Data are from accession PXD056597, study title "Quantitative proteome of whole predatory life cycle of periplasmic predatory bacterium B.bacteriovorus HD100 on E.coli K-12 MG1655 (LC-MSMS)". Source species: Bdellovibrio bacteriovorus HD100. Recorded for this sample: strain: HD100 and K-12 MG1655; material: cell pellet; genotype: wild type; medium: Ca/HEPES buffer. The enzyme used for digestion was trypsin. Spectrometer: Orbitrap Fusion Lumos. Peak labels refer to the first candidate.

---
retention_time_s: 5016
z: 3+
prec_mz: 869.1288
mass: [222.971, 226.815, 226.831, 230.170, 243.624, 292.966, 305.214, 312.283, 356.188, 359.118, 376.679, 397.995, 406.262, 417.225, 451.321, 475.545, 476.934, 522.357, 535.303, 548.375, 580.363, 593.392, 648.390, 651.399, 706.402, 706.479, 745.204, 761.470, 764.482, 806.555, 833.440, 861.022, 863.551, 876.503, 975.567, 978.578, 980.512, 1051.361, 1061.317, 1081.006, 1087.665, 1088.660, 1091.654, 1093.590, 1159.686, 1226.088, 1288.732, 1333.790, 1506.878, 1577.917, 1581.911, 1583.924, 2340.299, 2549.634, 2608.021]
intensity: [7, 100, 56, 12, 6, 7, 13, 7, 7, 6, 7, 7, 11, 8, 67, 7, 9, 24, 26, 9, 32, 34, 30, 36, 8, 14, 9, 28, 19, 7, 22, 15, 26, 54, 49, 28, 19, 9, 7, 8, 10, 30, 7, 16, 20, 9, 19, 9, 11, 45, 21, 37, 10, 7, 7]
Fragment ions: y1 = 451.321, y2 = 522.357, y3 = 593.392, y4 = 706.479, b5 = 833.440, b6 = 980.512, b7 = 1093.590, whole tag = 305.214
Putative peptide: (+304.21)-QGSQQFLNEDFSDVLAAK(+304.21) (good, 90%)
Theoretical neutral mass: 2604.3681 Da
Precursor mass error: -1.3 ppm
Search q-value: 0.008
Precursor neutral mass: 2604.365 Da
Order taken from the database: Q1-Q5, N8-V14